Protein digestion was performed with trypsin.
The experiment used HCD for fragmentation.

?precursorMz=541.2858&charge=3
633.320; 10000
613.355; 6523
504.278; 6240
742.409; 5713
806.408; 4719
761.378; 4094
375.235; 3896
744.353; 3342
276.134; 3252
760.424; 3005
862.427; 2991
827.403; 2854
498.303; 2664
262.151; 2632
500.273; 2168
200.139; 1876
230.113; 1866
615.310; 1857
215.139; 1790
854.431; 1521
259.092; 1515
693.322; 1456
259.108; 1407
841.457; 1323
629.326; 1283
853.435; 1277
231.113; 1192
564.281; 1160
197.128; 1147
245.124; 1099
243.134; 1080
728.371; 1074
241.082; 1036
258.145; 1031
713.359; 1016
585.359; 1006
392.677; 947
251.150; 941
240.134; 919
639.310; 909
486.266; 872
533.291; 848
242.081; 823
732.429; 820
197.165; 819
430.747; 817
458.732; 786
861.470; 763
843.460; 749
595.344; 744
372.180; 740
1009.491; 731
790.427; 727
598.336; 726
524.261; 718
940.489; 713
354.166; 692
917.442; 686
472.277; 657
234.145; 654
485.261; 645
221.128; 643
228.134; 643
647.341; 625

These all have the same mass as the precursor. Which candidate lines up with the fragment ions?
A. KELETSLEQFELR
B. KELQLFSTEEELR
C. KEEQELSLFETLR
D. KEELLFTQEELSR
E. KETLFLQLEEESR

The answer is D. b and y ions with a match: 2 for A, 1 for B, 1 for C, 12 for D and 5 for E.

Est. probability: 99%
Identified fragments: 262.151 [y2+], 375.235 [y3+], 504.278 [y4+], 633.320 [y5+], 761.378 [y6+], 862.427 [y7+], 1009.491 [y8+], 258.145 [b2+], 500.273 [b4+], 613.355 [b5+], 760.424 [b6+], 861.470 [b7+], 245.124 [y2-NH3+], 486.266 [y4-H2O+], 615.310 [y5-H2O+], 744.353 [y6-NH3+], 240.134 [b2-H2O+], 595.344 [b5-H2O+], 742.409 [b6-H2O+], 843.460 [b7-H2O+], 472.277 [a4+], 585.359 [a5+], 732.429 [a6+], 215.139 [internal EL-CO], 230.113 [internal TQ], 241.082 [internal EE-H2O], 243.134 [internal EL], 259.092 [internal EE], 485.261 [internal EELL]